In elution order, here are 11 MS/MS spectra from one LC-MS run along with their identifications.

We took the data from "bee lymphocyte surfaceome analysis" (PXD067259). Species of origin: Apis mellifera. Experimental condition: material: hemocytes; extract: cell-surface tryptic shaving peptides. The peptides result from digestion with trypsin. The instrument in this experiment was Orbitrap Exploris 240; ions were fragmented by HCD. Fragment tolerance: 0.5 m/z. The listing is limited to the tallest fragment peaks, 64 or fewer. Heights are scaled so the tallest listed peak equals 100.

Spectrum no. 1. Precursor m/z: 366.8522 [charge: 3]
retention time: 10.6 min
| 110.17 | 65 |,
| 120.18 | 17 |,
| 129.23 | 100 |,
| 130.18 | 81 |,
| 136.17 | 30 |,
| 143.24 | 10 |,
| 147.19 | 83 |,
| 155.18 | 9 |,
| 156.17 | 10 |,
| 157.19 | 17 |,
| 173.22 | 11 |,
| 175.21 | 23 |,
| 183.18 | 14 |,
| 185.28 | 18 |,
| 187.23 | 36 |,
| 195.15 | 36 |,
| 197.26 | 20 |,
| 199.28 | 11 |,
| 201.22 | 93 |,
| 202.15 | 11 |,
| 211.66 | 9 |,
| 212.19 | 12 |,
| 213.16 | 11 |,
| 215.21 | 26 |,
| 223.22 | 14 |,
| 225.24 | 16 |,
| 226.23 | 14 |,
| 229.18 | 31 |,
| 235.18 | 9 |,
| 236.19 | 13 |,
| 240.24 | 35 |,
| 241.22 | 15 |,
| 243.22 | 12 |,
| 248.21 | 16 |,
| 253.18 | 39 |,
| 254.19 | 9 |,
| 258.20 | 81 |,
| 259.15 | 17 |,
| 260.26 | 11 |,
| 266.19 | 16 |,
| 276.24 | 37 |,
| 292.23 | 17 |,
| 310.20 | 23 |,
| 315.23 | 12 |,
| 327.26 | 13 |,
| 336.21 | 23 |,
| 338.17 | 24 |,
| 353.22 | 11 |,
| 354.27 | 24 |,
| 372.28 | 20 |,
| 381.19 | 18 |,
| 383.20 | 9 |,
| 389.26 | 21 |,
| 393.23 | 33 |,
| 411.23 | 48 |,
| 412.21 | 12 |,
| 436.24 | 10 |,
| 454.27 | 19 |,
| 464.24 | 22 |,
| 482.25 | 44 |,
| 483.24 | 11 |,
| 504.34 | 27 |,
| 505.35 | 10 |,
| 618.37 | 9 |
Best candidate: TDHGAIDLEK (99%)
PTMs: none
Molecular formula: C46H75N13O18
Monoisotopic mass: 1097.5353 Da
Explained intensity: 36%
Taxon: Apis mellifera
Neutral mass: 1097.535 Da
Matched peaks:
110.17: imm H
129.23: y1-H2O
147.19: y1
195.15: y3^2+
276.24: y2
354.27: b3
372.28: y3-NH3
389.26: y3
393.23: b4-H2O
411.23: b4
412.21: b4 isotope
482.25: b5
483.24: b5 isotope
504.34: y4
505.35: y4 isotope

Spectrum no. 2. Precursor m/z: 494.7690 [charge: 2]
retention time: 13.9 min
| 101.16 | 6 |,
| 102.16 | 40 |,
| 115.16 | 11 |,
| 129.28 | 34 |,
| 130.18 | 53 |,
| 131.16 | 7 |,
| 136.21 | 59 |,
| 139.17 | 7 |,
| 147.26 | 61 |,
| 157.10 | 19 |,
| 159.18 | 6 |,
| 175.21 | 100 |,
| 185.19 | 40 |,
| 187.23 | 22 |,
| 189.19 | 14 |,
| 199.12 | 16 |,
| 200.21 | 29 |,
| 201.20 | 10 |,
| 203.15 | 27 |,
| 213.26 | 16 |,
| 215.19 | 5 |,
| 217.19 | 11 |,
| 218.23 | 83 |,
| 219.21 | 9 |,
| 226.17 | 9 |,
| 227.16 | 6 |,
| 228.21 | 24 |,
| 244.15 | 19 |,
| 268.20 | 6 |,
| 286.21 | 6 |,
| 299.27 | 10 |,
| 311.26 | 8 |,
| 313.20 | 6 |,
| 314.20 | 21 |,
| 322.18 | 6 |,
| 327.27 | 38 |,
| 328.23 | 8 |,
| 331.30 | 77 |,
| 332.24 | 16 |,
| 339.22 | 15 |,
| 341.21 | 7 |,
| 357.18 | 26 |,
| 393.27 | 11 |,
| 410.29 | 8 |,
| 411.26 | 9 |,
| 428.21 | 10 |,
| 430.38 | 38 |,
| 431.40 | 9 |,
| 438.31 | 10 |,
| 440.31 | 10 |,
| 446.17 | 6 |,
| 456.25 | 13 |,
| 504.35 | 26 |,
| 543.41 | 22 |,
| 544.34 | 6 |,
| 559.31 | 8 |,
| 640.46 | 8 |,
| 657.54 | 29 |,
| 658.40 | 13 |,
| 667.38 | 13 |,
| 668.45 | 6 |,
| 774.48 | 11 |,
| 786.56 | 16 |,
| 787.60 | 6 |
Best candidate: DSENLVIAK (99%)
PTMs: none
Molecular formula: C42H73N11O16
Monoisotopic mass: 987.5237 Da
Explained intensity: 51%
Taxon: Apis mellifera
Neutral mass: 987.523 Da
Matched peaks:
130.18: y1-NH3
147.26: y1
175.21: a2
185.19: b2-H2O
200.21: y2-H2O
203.15: b2
218.23: y2
313.20: y3-H2O
314.20: b3-H2O
331.30: y3
428.21: b4-H2O
430.38: y4
431.40: y4 isotope
446.17: b4
543.41: y5
544.34: y5 isotope
559.31: b5
640.46: y6-NH3 or b6-H2O
657.54: y6
786.56: y7
787.60: y7 isotope

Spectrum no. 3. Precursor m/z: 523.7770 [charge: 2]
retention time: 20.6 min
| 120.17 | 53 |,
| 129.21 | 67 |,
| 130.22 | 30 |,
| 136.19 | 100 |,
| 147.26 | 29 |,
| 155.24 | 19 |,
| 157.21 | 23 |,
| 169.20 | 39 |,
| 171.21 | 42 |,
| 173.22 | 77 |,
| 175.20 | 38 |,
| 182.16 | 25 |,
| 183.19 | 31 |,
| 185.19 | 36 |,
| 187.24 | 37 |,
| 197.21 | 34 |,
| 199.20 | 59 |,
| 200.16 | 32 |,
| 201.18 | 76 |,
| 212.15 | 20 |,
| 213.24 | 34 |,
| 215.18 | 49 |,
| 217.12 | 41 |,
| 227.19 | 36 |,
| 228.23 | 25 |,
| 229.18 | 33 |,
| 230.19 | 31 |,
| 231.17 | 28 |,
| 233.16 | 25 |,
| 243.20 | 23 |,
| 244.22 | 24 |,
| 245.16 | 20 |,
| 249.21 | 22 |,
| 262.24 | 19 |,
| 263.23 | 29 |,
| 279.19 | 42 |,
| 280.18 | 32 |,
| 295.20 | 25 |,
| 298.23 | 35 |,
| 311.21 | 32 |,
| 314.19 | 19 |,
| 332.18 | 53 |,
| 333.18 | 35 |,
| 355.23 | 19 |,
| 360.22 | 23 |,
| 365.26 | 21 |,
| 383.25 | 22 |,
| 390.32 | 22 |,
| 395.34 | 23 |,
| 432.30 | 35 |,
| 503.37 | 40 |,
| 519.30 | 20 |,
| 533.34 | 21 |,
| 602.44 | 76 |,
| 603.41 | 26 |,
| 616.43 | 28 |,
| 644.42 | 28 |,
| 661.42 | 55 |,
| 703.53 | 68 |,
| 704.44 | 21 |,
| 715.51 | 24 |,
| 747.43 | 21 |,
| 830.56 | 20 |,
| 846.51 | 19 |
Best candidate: TDDLGLVTGR (99%)
PTMs: none
Molecular formula: C43H75N13O17
Monoisotopic mass: 1045.5404 Da
Explained intensity: 16%
Taxon: Apis mellifera
Neutral mass: 1045.539 Da
Matched peaks:
157.21: y1-H2O
175.20: y1
217.12: b2
314.19: b3-H2O
332.18: b3
432.30: y4
602.44: y6
603.41: y6 isotope
715.51: y7
830.56: y8

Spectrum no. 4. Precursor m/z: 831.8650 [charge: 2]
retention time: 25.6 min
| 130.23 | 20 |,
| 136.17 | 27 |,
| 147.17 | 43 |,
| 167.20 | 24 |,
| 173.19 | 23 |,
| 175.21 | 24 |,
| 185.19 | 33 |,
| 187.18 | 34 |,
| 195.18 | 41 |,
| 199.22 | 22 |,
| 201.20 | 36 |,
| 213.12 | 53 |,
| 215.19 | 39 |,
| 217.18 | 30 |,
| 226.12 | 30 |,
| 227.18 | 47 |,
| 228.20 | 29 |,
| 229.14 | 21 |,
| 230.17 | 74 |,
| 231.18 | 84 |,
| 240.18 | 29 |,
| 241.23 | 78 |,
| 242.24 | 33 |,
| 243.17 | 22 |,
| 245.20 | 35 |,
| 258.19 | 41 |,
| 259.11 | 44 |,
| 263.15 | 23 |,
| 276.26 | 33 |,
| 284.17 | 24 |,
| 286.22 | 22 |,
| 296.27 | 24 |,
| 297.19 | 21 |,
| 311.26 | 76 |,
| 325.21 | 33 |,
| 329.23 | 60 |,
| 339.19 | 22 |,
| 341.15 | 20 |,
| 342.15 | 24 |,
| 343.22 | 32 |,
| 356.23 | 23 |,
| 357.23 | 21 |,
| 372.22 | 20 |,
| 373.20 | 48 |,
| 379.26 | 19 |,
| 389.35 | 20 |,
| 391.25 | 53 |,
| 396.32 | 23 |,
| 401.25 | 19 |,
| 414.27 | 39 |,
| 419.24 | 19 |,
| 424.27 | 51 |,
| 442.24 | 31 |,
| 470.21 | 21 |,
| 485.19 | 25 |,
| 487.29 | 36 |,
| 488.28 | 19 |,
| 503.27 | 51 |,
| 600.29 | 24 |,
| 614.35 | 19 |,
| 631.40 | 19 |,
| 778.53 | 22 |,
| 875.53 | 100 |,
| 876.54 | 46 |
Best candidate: EEEDGGGNPFQNLEK (99%)
PTMs: none
Molecular formula: C69H103N19O29
Monoisotopic mass: 1661.7169 Da
Explained intensity: 23%
Taxon: Apis mellifera
Neutral mass: 1661.715 Da
Matched peaks:
147.17: y1
231.18: a2
259.11: b2
276.26: y2
389.35: y3
485.19: b4-H2O
503.27: y4 or b4
614.35: y5-NH3
631.40: y5
778.53: y6
875.53: y7
876.54: y7 isotope

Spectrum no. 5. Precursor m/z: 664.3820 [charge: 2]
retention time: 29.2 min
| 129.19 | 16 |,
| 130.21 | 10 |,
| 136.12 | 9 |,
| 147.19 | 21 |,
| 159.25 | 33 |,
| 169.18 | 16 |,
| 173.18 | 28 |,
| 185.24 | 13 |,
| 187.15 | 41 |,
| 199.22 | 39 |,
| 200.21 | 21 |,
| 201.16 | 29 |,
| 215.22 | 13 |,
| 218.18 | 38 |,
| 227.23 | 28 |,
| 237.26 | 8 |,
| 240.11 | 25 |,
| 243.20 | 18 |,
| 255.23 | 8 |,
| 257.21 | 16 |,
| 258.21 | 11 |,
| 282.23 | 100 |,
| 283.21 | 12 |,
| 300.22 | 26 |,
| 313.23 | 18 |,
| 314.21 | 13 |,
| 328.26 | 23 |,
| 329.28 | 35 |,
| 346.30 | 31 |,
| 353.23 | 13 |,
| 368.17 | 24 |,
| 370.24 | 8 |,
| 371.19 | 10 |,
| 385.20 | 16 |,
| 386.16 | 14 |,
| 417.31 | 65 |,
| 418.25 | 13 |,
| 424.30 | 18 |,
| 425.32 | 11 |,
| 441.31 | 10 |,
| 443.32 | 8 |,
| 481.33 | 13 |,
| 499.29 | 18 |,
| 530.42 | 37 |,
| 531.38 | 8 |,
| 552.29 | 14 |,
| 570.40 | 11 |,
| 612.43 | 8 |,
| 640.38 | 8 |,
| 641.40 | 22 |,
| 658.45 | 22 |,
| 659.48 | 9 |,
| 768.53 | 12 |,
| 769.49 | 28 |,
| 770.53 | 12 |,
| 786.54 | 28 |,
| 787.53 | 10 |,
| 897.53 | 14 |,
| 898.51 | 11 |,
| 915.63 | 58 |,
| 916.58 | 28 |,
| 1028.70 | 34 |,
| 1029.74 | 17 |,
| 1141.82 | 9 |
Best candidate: VSLLEQQLAQAK (99%)
PTMs: none
Molecular formula: C58H102N16O19
Monoisotopic mass: 1326.7507 Da
Explained intensity: 62%
Taxon: Apis mellifera
Neutral mass: 1326.749 Da
Matched peaks:
129.19: y1-H2O
147.19: y1
159.25: a2
169.18: b2-H2O
187.15: b2
201.16: y2-NH3
218.18: y2
282.23: b3-H2O
300.22: b3
328.26: y3-H2O
329.28: y3-NH3
346.30: y3
417.31: y4
418.25: y4 isotope
530.42: y5
531.38: y5 isotope
640.38: y6-H2O
641.40: y6-NH3
658.45: y6
659.48: y6 isotope
769.49: y7-NH3
770.53: y7-NH3 isotope
786.54: y7
787.53: y7 isotope
897.53: y8-H2O
915.63: y8
916.58: y8 isotope
1028.70: y9
1029.74: y9 isotope
1141.82: y10

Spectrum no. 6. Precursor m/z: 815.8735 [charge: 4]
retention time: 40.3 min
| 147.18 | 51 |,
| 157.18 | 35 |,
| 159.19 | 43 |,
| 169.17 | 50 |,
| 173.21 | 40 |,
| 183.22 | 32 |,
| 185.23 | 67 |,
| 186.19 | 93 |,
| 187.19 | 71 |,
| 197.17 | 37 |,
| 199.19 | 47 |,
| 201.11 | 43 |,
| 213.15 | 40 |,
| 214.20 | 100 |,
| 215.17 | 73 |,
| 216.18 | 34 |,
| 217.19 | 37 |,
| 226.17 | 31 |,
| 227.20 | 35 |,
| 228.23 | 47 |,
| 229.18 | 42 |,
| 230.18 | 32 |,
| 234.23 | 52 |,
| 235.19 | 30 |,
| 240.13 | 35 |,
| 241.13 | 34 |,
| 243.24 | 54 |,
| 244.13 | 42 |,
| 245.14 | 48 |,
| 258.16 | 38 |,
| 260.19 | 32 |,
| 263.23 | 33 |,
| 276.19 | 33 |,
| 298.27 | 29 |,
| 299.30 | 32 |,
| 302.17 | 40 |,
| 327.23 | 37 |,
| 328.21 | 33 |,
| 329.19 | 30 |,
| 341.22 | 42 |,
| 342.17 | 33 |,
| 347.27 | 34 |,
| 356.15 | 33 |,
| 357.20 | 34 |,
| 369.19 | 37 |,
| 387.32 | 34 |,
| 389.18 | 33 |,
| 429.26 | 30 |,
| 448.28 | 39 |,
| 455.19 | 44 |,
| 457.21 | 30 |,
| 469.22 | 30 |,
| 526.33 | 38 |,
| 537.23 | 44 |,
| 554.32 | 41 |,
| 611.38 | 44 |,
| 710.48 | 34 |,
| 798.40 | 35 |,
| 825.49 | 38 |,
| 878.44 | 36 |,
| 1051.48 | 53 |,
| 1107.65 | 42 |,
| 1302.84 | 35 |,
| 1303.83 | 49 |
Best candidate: RKDEDYDEIVEEQLADEDNEDVYTLSK (90%)
PTMs: none
Molecular formula: C137H210N34O58
Monoisotopic mass: 3259.4528 Da
Explained intensity: 14%
Taxon: Apis mellifera
Neutral mass: 3259.465 Da
Matched peaks:
147.18: y1
234.23: y2
347.27: y3
448.28: y4
526.33: b8^2+
611.38: y5
710.48: y6
825.49: y7
1051.48: b8

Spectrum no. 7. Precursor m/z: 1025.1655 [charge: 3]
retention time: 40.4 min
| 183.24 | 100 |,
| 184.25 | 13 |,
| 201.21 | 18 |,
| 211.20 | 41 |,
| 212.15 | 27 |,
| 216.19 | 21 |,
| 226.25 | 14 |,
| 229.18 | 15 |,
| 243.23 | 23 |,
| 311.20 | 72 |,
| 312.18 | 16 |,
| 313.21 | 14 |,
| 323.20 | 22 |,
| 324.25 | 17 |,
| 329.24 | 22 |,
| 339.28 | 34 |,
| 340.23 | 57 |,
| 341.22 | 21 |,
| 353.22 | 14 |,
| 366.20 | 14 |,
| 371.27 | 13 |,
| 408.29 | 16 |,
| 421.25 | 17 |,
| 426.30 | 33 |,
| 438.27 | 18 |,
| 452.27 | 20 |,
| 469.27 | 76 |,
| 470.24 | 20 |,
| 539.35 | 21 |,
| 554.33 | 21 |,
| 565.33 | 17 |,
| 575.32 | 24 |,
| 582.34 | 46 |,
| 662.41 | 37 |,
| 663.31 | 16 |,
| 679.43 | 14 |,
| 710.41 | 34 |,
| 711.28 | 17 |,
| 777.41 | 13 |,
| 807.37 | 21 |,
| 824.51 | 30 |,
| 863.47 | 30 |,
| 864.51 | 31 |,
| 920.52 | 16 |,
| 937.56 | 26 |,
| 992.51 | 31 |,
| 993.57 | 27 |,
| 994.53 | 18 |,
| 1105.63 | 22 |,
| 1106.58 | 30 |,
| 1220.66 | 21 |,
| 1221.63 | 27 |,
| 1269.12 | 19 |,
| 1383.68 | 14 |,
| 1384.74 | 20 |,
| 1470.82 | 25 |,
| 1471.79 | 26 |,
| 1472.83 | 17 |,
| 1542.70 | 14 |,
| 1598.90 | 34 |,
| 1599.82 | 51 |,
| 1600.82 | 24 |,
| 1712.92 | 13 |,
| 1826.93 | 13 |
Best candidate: ISQPIPNQELQNLGASYDIESNSHQYK (99%)
PTMs: none
Molecular formula: C133H205N37O47
Monoisotopic mass: 3072.4789 Da
Explained intensity: 36%
Taxon: Apis mellifera
Neutral mass: 3072.475 Da
Matched peaks:
183.24: b2-H2O
201.21: b2
311.20: b3-H2O
329.24: b3
408.29: b4-H2O
421.25: y3-NH3
426.30: b4
438.27: y3
539.35: b5
575.32: y4
662.41: y5
663.31: y5 isotope
863.47: y7
992.51: y8
1105.63: y9
1220.66: y10
1383.68: y11
1470.82: y12
1471.79: y26-H2O^2+
1598.90: y14

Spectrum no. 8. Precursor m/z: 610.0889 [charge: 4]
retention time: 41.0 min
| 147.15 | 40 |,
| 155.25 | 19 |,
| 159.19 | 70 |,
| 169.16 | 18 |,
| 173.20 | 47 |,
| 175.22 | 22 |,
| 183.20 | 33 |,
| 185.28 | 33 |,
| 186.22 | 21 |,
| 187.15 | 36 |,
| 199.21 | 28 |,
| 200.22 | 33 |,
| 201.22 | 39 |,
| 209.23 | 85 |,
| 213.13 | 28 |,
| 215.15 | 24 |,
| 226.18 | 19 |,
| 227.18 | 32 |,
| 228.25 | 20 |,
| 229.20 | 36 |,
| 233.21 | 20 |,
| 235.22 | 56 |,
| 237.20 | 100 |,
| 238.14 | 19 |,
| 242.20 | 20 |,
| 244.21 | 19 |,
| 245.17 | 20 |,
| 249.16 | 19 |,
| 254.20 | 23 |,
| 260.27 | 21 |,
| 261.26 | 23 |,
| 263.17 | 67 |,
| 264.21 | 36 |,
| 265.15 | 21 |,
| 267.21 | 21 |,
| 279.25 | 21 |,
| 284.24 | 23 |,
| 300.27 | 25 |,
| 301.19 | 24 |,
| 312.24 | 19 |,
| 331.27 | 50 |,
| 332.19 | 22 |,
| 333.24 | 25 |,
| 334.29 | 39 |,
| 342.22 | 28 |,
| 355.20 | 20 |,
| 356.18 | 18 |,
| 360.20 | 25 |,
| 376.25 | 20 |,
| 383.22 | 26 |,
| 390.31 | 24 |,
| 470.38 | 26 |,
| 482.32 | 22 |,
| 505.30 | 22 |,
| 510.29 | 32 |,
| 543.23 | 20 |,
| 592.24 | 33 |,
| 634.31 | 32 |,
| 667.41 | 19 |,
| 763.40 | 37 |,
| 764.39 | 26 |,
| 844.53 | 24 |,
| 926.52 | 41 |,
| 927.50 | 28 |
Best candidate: HVPTLAVLKPGVVTVYEEDGSVK (90%)
PTMs: none
Molecular formula: C111H181N27O34
Monoisotopic mass: 2436.3264 Da
Explained intensity: 24%
Taxon: Apis mellifera
Neutral mass: 2436.326 Da
Matched peaks:
147.15: y1
209.23: a2
237.20: b2
333.24: y3
334.29: b3
390.31: y4
505.30: y5
634.31: y6
763.40: y7
926.52: y8
927.50: y8 isotope

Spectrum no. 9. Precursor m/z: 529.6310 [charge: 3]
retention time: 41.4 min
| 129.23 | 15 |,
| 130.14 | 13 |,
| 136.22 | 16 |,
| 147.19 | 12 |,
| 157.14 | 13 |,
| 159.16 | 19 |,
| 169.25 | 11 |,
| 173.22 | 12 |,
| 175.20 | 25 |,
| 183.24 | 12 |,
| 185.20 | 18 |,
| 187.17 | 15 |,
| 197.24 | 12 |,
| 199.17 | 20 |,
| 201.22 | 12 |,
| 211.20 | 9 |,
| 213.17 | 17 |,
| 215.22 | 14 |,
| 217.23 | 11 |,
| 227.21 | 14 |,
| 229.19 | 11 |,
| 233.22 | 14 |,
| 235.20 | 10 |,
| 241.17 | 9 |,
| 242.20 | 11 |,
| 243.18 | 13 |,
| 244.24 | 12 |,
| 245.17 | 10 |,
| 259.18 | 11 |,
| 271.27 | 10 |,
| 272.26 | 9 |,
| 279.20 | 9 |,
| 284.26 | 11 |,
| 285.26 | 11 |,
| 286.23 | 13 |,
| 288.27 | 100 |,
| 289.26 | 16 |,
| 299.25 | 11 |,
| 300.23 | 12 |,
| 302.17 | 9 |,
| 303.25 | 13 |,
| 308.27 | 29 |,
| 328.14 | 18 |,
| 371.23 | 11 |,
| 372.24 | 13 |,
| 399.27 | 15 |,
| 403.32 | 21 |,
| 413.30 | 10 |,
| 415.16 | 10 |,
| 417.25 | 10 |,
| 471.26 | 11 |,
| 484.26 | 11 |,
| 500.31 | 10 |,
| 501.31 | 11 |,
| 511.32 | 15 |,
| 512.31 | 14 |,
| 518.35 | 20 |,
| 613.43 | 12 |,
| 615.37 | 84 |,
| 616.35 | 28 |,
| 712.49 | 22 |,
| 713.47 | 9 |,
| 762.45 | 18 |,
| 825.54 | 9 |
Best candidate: IKEELVLFPDDIR (99%)
PTMs: none
Molecular formula: C73H119N17O22
Monoisotopic mass: 1585.8716 Da
Explained intensity: 41%
Taxon: Apis mellifera
Neutral mass: 1585.871 Da
Matched peaks:
157.14: y1-H2O
175.20: y1
242.20: b2
271.27: y2-NH3
288.27: y2
371.23: b3
403.32: y3
413.30: b7^2+
500.31: b4
501.31: y4-NH3
518.35: y4
613.43: b5
615.37: y5
616.35: y5 isotope
712.49: b6
713.47: b6 isotope
762.45: y6
825.54: b7

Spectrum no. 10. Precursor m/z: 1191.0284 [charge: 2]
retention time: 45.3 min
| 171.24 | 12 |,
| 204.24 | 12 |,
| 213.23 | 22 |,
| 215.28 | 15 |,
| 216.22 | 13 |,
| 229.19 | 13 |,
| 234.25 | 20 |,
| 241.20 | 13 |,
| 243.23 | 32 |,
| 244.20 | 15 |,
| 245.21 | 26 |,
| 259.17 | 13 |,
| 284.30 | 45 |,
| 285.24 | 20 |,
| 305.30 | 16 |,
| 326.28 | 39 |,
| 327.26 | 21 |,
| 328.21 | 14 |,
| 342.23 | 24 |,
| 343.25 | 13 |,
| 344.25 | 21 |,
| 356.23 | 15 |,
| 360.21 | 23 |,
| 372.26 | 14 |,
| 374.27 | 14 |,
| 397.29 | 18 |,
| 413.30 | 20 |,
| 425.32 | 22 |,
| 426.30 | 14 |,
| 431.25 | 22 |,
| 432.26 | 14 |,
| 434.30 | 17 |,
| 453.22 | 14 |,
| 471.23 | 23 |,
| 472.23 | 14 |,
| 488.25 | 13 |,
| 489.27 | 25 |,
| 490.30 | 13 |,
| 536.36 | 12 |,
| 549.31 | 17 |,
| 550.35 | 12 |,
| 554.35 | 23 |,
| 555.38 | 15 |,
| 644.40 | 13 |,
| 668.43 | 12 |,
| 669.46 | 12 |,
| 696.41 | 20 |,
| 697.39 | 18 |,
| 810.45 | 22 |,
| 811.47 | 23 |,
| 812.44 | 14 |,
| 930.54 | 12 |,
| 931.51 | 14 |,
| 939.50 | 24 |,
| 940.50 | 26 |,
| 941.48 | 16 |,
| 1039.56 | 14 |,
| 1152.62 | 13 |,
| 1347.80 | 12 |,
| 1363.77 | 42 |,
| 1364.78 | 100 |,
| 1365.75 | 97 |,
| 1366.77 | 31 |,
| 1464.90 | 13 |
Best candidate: STLEEDDEVPDLVENFDEASK (90%)
PTMs: none
Molecular formula: C100H153N23O44
Monoisotopic mass: 2380.0442 Da
Explained intensity: 21%
Taxon: Apis mellifera
Neutral mass: 2380.042 Da
Matched peaks:
171.24: b2-H2O
234.25: y2
284.30: b3-H2O
305.30: y3
413.30: b4-H2O
431.25: b4
434.30: y4
549.31: y5
696.41: y6
810.45: y7
939.50: y8
1363.77: y12

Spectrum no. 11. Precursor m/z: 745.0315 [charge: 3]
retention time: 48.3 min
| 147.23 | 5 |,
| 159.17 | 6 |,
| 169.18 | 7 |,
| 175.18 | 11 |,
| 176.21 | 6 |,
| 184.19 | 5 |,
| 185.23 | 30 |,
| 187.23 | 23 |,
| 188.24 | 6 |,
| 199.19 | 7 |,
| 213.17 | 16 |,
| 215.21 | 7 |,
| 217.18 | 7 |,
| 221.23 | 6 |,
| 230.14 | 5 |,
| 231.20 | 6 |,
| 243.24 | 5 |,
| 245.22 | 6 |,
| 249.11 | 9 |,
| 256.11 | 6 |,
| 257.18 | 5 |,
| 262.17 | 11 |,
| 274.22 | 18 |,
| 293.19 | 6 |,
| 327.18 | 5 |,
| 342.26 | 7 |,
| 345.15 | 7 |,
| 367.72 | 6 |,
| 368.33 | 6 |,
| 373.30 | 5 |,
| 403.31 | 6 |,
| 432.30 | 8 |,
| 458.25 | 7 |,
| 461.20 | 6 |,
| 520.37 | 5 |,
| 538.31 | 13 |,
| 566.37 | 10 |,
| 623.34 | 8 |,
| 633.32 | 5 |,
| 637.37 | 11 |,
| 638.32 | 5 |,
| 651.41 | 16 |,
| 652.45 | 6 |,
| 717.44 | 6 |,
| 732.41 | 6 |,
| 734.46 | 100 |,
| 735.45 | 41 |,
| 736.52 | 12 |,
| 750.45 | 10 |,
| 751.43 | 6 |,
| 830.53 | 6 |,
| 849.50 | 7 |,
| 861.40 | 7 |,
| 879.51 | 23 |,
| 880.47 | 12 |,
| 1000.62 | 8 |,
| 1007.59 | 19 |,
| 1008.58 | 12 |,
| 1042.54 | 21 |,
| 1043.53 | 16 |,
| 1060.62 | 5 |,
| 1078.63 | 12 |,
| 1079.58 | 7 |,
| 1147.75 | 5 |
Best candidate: EDVGHLVEYLAGTDPAYEVR (99%)
PTMs: none
Molecular formula: C99H149N25O34
Monoisotopic mass: 2232.0699 Da
Explained intensity: 62%
Taxon: Apis mellifera
Neutral mass: 2232.073 Da
Matched peaks:
175.18: y1
217.18: a2
245.22: b2
274.22: y2
367.72: y6^2+
403.31: y3
520.37: b5-H2O
538.31: b5
566.37: y4
623.34: a6
637.37: y5
638.32: y5 isotope
651.41: b6
652.45: b6 isotope
717.44: y6-NH3
732.41: b7-H2O
734.46: y6
735.45: y6 isotope
750.45: b7 or b14^2+
849.50: y7
861.40: b8-H2O
879.51: b8
880.47: b8 isotope
1007.59: y9
1008.58: y9 isotope
1042.54: b9
1043.53: b9 isotope
1060.62: y10-H2O
1078.63: y10
1079.58: y10 isotope